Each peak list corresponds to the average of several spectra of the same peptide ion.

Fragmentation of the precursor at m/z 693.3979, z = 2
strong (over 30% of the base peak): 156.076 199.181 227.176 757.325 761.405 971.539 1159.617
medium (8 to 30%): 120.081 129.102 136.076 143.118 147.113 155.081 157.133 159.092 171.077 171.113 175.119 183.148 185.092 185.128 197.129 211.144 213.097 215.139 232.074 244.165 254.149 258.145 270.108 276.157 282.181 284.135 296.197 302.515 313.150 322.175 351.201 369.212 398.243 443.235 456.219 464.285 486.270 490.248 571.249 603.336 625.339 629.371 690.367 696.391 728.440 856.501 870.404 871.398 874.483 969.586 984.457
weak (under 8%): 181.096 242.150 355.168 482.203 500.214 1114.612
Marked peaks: [(147.113, "y1"), (276.157, "y2"), (490.248, "y4"), (603.336, "y5"), (690.367, "y6"), (761.405, "y7"), (874.483, "y8"), (971.539, "y9"), (486.270, "y9++"), (1159.617, "y11"), (227.176, "b2"), (129.102, "y1-H2O"), (258.145, "y2-H2O"), (296.197, "b3-H2O"), (199.181, "a2"), (157.133, "internal-IA-CO"), (183.148, "internal-PI-CO"), (185.128, "internal-IA"), (211.144, "internal-PI"), (282.181, "internal-PIA"), (369.212, "internal-PIAS")]
Call: ILSTPIASIVDEK
Assignment confidence: 0.99
PTMs: none
Elemental formula: C62H108N14O21
Calculated mass: 1384.7813 Da
Bonds covered: 9 of 12
Order taken from the database: S3-T4, V10-D11

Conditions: The sample was sourced from Escherichia coli. The data were collected using HCD fragmentation.